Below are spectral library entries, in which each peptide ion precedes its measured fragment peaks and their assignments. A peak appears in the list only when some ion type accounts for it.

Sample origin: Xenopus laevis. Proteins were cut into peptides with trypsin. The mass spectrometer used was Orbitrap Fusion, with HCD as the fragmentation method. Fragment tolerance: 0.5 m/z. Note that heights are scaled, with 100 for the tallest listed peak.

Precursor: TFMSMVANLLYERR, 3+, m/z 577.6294
175.11/9 = y1+
221.10/100 = a2+
249.02/14 = b2+
331.14/5 = y2+
368.82/9 = y5++
443.28/6 = y3-NH3+
517.94/6 = y8++
567.35/15 = y9++
632.88/7 = y10++
676.35/54 = y11++
736.27/5 = y5+
741.93/83 = y12++
Assignment confidence: 99%